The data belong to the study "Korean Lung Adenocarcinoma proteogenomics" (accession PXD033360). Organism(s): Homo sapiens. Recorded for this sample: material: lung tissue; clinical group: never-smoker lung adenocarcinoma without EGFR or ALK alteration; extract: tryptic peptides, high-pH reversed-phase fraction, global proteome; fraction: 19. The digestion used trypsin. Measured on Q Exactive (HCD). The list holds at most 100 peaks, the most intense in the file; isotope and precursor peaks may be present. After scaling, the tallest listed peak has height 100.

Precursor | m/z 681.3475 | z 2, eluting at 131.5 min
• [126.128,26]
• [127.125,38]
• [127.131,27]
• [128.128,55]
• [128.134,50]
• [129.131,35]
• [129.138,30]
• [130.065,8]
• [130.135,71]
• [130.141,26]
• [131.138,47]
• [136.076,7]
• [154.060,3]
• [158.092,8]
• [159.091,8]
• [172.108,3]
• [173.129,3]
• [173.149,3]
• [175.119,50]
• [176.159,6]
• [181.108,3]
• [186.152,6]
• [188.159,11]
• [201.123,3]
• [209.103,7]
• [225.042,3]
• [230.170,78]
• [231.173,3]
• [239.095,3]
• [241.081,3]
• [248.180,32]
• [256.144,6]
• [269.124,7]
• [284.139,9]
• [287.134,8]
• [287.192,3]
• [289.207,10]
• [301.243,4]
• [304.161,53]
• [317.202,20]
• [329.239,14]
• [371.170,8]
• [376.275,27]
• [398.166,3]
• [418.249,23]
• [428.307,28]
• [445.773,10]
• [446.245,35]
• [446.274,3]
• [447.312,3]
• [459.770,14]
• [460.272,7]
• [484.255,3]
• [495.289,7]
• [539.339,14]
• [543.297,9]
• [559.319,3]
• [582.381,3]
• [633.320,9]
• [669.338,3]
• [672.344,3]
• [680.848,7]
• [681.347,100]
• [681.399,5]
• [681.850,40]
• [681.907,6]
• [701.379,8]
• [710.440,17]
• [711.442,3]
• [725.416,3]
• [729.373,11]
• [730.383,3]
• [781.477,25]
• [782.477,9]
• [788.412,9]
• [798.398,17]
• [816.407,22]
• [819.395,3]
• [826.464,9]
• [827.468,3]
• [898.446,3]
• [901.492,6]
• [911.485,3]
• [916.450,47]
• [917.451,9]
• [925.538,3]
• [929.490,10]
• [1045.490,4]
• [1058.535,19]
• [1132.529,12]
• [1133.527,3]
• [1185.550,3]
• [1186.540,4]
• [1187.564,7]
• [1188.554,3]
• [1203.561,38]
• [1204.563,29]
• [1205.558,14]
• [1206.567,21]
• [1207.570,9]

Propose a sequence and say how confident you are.
[TMT6plex]-SEPWSLEER
How sure: confident

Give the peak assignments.
126.13 [reporter], 127.13 [reporter], 127.13 [reporter], 128.13 [reporter], 128.13 [reporter], 129.13 [reporter], 129.14 [reporter], 130.14 [reporter], 130.14 [reporter], 131.14 [reporter], 158.09 [y1-NH3], 159.09 [imm(W)], 173.13 [internal-SL-CO], 175.12 [y1], 201.12 [internal-SL], 230.17 [whole tag], 231.17 [whole tag M+1], 256.14 [internal-PW-CO], 284.14 [internal-PW], 287.13 [y2-NH3], 289.21 [a1], 304.16 [y2], 317.20 [b1], 371.17 [internal-PWS], 418.25 [a2], 446.25 [b2], 484.26 [internal-PWSL], 543.30 [b3], 633.32 [y5], 672.34 [precursor-H2O²⁺], 681.35 [precursor²⁺], 681.85 [precursor²⁺ M+1], 701.38 [a4], 729.37 [b4], 730.38 [b4 M+1], 788.41 [a5], 798.40 [b5-H2O], 816.41 [b5], 819.40 [y6], 898.45 [y7-H2O], 901.49 [a6], 911.49 [b6-H2O], 916.45 [y7], 917.45 [y7 M+1], 929.49 [b6], 1045.49 [y8], 1058.54 [b7], 1187.56 [b8]